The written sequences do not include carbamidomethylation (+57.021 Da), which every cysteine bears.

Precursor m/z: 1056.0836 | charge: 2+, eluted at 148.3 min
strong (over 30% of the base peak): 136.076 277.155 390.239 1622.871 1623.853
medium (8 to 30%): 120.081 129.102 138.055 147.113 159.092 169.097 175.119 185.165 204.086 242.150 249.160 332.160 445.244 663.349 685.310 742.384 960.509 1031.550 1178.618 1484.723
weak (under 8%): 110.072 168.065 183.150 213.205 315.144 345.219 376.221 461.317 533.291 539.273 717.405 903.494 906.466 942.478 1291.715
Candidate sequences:
- YLLVPAYIFAGWAIADSLK - 99%
Elemental formula: C105H155N21O25
Cleavages seen: 10 of 18
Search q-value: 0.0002
Observed mass: 2110.153 Da
Residues the ladder does not order: Y1-L2, P5-Y7, W12-I14, A15-L18
Ions assigned:
147.113  y1
533.291  y5
903.494  y8
960.509  y9
1031.550  y10
1178.618  y11
1291.715  y12
1622.871  y15
277.155  b2
390.239  b3
129.102  y1-H2O
249.160  a2
169.097  PA internal
315.144  AGW internal
332.160  PAY internal
445.244  PAYI internal
663.349  PAYIFA internal
120.081  immonium F
136.076  immonium Y
159.092  immonium W

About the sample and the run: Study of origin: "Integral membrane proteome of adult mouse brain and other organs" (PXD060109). Sample source (organism): Mus musculus. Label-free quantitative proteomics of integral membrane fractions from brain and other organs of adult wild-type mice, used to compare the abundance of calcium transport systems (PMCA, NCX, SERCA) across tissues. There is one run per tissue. Enzymatic digestion was performed using trypsin.